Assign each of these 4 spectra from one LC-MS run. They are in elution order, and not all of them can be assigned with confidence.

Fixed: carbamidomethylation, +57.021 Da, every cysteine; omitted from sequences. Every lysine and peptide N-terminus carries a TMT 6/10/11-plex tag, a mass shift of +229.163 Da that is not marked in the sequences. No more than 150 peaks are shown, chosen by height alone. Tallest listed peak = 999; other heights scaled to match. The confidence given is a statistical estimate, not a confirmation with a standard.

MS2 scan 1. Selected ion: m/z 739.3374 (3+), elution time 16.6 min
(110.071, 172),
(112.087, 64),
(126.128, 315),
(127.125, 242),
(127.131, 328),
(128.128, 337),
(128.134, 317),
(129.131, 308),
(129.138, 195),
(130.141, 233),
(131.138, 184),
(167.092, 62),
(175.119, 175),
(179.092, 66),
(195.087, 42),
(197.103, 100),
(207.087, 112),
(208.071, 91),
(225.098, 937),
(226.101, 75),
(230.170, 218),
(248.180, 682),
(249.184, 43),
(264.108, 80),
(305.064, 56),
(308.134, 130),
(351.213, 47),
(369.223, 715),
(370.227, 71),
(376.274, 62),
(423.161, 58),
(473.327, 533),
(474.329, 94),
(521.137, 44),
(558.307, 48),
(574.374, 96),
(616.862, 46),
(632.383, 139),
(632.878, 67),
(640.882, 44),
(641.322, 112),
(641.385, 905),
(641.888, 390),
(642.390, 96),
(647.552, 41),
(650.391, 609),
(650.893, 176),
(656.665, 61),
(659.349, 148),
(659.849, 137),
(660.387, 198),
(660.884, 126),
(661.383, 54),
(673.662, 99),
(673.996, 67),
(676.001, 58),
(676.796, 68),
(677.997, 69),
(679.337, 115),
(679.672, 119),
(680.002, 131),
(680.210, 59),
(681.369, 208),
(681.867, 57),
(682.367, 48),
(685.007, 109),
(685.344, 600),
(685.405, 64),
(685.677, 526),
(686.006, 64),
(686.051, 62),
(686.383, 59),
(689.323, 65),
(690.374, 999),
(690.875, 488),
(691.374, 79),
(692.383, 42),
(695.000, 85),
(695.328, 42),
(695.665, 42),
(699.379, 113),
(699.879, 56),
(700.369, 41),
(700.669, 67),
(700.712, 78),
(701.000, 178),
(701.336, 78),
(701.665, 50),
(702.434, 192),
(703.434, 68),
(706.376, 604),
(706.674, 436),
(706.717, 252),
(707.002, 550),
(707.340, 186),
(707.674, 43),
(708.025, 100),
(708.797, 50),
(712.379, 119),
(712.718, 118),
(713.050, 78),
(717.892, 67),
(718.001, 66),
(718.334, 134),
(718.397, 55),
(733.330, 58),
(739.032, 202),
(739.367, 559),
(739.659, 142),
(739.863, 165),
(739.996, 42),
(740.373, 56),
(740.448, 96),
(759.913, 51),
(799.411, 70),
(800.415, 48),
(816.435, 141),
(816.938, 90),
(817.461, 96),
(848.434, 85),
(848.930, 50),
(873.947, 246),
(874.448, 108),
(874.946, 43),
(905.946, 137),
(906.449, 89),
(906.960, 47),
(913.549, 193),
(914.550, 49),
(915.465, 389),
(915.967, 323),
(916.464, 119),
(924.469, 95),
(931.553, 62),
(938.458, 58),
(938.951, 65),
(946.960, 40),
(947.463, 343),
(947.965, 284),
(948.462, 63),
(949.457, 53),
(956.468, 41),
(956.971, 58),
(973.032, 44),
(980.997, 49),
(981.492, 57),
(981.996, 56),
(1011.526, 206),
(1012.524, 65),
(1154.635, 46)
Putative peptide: SHT(ph)DNM(ox)DSSVDQTPK, weak, 50% / SHTDNM(ox)DS(ph)SVDQTPK, very weak, 25% / SHTDNM(ox)DSS(ph)VDQTPK, very weak, 15%
From protein: Protein NDRG1a isoform X1 (ndrg1a, A0AC58HZ95)
Ions assigned for the first candidate: [(110.071, "imm. H"), (126.128, "reporter ion"), (127.125, "reporter ion"), (127.131, "reporter ion"), (128.128, "reporter ion"), (128.134, "reporter ion"), (129.131, "reporter ion"), (129.138, "reporter ion"), (130.141, "reporter ion"), (131.138, "reporter ion"), (230.170, "whole tag"), (376.274, "y1"), (473.327, "y2"), (474.329, "y2 M+1"), (574.374, "y3"), (685.405, "y4-NH3"), (702.434, "y4"), (703.434, "y4 M+1"), (706.674, "parent-H3PO4³⁺"), (707.002, "parent-H3PO4³⁺ M+1"), (707.340, "parent-H3PO4³⁺ M+2"), (707.674, "parent-H3PO4³⁺ M+3"), (708.797, "b11-H3PO4²⁺"), (718.001, "parent-CH4SO³⁺"), (718.334, "parent-CH4SO³⁺ M+1"), (733.330, "parent-H2O³⁺"), (817.461, "y5")]

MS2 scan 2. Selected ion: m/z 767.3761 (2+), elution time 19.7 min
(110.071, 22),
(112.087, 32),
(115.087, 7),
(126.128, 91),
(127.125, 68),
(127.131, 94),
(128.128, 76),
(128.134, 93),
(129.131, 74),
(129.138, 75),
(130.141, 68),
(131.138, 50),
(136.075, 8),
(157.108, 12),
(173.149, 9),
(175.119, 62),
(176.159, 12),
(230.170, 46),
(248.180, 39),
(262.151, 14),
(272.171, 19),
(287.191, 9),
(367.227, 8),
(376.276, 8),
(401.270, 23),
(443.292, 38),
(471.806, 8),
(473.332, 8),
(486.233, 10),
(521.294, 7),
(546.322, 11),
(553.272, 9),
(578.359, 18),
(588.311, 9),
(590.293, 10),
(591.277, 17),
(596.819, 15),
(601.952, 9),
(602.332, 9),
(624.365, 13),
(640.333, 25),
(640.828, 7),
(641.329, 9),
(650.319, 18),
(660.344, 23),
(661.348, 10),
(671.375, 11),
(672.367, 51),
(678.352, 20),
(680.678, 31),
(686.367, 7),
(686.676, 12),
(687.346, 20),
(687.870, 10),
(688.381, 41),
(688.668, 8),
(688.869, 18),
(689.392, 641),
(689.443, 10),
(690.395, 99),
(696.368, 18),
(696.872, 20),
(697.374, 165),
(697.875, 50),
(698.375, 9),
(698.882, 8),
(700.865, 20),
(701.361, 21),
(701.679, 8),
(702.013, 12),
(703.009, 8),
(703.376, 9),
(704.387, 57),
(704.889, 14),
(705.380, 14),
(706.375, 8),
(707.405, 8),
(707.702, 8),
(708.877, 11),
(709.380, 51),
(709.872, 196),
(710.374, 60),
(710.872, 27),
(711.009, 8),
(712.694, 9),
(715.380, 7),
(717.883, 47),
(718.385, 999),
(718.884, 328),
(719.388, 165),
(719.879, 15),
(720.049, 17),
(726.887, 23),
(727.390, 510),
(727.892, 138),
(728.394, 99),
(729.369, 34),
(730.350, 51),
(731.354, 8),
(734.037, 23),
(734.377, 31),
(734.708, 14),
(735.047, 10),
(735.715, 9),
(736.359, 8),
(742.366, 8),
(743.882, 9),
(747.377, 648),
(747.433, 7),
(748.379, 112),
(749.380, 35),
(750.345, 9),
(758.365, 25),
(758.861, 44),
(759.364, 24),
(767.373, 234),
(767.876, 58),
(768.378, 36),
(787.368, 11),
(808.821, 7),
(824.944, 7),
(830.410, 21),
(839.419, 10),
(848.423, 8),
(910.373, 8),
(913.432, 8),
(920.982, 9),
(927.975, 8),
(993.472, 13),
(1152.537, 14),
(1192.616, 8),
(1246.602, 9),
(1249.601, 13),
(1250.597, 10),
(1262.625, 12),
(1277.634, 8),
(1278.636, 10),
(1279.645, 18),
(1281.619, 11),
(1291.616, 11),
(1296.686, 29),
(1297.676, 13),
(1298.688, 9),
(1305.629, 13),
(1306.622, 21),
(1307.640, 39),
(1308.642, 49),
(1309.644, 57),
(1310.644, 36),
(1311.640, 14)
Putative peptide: GRYT(ph)PPYQSR, strong, 95%
Mods: phosphorylation on T4; Calculated mass: 1532.7340 Da; Backbone bonds with an ion: 7 of 9; From protein: Serine/arginine-rich splicing factor 9 (srsf9, F1QVC6)
Ions assigned: [(112.087, "imm. R-NH3"), (126.128, "reporter ion"), (127.125, "reporter ion"), (127.131, "reporter ion"), (128.128, "reporter ion"), (128.134, "reporter ion"), (129.131, "reporter ion"), (129.138, "reporter ion"), (130.141, "reporter ion"), (131.138, "reporter ion"), (136.075, "imm. Y"), (157.108, "y1-H2O"), (175.119, "y1"), (230.170, "whole tag"), (262.151, "y2"), (287.191, "b1"), (443.292, "b2"), (486.233, "internal PPYQ"), (553.272, "y4"), (578.359, "a3"), (650.319, "y5"), (689.392, "b4-H3PO4"), (690.395, "b4-H3PO4 M+1"), (718.385, "parent-H3PO4²⁺"), (718.884, "parent-H3PO4²⁺ M+1"), (719.388, "parent-H3PO4²⁺ M+2"), (729.369, "y6-H2O"), (730.350, "y6-NH3"), (731.354, "y6-NH3 M+1"), (747.377, "y6"), (748.379, "y6 M+1"), (749.380, "y6 M+2"), (758.365, "parent-H2O²⁺"), (758.861, "parent-NH3²⁺"), (759.364, "parent-NH3²⁺ M+1"), (767.373, "parent²⁺"), (767.876, "parent²⁺ M+1"), (768.378, "parent²⁺ M+2"), (787.368, "b4"), (830.410, "y7-H3PO4"), (910.373, "y7-H2O"), (993.472, "y8-H3PO4")]

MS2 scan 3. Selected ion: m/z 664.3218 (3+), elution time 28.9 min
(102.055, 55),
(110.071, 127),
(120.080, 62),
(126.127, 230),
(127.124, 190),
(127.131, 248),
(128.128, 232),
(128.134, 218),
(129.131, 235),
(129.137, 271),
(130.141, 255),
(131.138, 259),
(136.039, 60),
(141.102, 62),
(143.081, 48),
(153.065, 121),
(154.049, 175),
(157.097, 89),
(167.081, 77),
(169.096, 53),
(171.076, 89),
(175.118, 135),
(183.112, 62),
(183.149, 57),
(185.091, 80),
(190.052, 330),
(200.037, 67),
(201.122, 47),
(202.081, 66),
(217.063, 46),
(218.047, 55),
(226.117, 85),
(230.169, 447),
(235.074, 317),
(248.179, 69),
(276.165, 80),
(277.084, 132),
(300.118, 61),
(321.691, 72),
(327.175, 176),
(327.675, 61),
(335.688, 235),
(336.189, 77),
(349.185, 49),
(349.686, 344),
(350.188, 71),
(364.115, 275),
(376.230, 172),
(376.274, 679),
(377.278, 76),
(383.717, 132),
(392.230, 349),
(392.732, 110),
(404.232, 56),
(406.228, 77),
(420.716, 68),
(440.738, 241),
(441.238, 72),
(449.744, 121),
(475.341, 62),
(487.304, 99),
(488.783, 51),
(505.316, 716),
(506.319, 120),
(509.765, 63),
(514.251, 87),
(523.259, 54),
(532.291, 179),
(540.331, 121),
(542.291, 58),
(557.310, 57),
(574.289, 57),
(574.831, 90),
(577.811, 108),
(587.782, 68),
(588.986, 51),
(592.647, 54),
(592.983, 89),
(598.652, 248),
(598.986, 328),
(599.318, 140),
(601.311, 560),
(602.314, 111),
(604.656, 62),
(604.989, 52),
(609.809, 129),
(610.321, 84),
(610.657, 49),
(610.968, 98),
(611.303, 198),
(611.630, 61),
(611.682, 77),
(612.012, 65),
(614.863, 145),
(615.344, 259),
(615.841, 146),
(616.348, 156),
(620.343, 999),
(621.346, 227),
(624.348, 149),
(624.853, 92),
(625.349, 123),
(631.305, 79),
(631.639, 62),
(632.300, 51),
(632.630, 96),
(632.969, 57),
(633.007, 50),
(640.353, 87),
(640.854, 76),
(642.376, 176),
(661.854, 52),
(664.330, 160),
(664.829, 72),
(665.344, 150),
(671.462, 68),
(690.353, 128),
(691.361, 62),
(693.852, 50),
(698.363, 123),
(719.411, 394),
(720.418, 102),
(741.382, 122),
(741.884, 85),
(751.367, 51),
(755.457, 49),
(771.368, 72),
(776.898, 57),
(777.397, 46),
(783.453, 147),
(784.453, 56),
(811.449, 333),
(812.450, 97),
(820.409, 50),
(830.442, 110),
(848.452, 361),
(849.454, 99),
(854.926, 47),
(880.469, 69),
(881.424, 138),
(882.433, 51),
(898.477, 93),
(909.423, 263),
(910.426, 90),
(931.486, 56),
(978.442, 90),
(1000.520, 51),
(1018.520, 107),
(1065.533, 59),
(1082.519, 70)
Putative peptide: SSQS(ph)PISM(ox)EVDEK, very strong, 99%
Mods: phosphorylation on S4 and oxidation on M8; Calculated mass: 1989.9372 Da; Backbone bonds with an ion: 8 of 12; From protein: M-phase phosphoprotein 8 (mphosph8, B0S768)
Ions assigned: [(102.055, "imm. E"), (126.127, "reporter ion"), (127.124, "reporter ion"), (127.131, "reporter ion"), (128.128, "reporter ion"), (128.134, "reporter ion"), (129.131, "reporter ion"), (129.137, "reporter ion"), (130.141, "reporter ion"), (131.138, "reporter ion"), (230.169, "whole tag"), (364.115, "internal SM(ox)E"), (376.274, "y1"), (377.278, "y1 M+1"), (404.232, "b2"), (487.304, "y2-H2O"), (505.316, "y2"), (506.319, "y2 M+1"), (532.291, "b3"), (601.311, "b4-H3PO4"), (602.314, "b4-H3PO4 M+1"), (620.343, "y3"), (621.346, "y3 M+1"), (698.363, "b5-H3PO4"), (719.411, "y4"), (720.418, "y4 M+1"), (811.449, "b6-H3PO4"), (812.450, "b6-H3PO4 M+1"), (830.442, "y5-H2O"), (848.452, "y5"), (849.454, "y5 M+1"), (881.424, "a6"), (882.433, "a6 M+1"), (898.477, "b7-H3PO4"), (909.423, "b6"), (910.426, "b6 M+1"), (931.486, "y6-CH4SO"), (978.442, "b7-H2O"), (1018.520, "y7-CH4SO"), (1082.519, "y7")]

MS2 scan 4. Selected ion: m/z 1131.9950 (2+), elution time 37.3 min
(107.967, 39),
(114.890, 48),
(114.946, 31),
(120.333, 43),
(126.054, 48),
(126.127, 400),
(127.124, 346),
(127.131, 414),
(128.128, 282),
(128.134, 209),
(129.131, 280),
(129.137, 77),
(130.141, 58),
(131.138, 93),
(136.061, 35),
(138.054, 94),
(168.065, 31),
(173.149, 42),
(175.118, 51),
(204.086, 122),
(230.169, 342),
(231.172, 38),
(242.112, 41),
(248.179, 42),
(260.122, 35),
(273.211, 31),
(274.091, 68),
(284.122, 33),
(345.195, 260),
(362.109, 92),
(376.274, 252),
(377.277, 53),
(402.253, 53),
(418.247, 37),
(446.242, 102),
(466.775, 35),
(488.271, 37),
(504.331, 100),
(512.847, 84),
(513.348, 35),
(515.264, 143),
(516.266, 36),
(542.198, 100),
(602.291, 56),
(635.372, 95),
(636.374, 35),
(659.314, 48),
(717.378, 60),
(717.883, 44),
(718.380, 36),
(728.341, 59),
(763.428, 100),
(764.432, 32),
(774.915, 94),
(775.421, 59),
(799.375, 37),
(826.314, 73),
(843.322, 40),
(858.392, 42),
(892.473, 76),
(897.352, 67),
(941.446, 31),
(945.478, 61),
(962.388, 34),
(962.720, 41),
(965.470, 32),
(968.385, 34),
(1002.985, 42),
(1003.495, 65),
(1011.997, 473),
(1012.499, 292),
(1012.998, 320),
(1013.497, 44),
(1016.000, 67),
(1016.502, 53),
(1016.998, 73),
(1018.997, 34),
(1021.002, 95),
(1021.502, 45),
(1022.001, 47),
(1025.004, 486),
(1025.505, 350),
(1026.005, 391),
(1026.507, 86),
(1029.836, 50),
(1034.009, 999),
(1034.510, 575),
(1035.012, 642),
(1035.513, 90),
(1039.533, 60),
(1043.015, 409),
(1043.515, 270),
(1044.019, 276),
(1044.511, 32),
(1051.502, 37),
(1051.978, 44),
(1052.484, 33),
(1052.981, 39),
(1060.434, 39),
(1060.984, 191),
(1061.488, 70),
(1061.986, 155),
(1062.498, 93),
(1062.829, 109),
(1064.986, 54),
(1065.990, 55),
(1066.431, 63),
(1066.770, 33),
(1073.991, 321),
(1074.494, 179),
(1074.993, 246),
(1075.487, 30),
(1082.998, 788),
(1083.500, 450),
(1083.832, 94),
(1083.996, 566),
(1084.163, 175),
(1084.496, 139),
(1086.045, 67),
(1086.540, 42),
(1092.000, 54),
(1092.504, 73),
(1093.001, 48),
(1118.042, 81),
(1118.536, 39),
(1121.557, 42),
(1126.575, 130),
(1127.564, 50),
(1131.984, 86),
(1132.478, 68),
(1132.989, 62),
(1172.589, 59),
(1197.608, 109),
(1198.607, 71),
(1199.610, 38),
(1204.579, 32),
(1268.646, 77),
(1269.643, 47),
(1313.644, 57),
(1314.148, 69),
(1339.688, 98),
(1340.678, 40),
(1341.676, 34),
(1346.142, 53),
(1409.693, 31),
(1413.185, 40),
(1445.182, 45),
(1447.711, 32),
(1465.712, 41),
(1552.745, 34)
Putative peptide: DTS(ph)SGS(ph)AAASFEQMQK, moderate, 80% / DTSS(ph)GS(ph)AAASFEQMQK, very weak, 20%
Ions assigned for the first candidate: [(126.127, "reporter ion"), (127.124, "reporter ion"), (127.131, "reporter ion"), (128.128, "reporter ion"), (128.134, "reporter ion"), (129.131, "reporter ion"), (129.137, "reporter ion"), (130.141, "reporter ion"), (131.138, "reporter ion"), (230.169, "whole tag"), (231.172, "whole tag M+1"), (345.195, "b1"), (376.274, "y1"), (377.277, "y1 M+1"), (418.247, "a2"), (446.242, "b2"), (504.331, "y2"), (515.264, "b3-H3PO4"), (516.266, "b3-H3PO4 M+1"), (602.291, "b4-H3PO4"), (635.372, "y3"), (636.374, "y3 M+1"), (659.314, "b5-H3PO4"), (763.428, "y4"), (764.432, "y4 M+1"), (826.314, "b6-H3PO4"), (892.473, "y5"), (897.352, "b7-H3PO4"), (968.385, "b8-H3PO4"), (1039.533, "y6"), (1082.998, "parent-H3PO4²⁺"), (1083.500, "parent-H3PO4²⁺ M+1"), (1083.996, "parent-H3PO4²⁺ M+2"), (1084.496, "parent-H3PO4²⁺ M+3"), (1126.575, "y7"), (1131.984, "parent²⁺"), (1132.478, "parent²⁺ M+1"), (1132.989, "parent²⁺ M+2"), (1197.608, "y8"), (1198.607, "y8 M+1"), (1199.610, "y8 M+2"), (1268.646, "y9"), (1269.643, "y9 M+1"), (1339.688, "y10"), (1465.712, "y12-H3PO4"), (1552.745, "y13-H3PO4")]

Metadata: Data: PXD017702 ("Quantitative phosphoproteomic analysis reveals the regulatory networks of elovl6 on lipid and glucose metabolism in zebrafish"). Origin (species): Danio rerio. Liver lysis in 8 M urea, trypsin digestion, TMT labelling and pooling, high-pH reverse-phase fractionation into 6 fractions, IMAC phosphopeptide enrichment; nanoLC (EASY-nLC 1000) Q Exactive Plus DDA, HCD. Experimental condition: material: liver; extract: IMAC phosphopeptide enrichment; tmt mix: wild type and elovl6 knockout livers. Proteins were cut into peptides with trypsin. Spectra were acquired by HCD fragmentation; the instrument was Q Exactive Plus.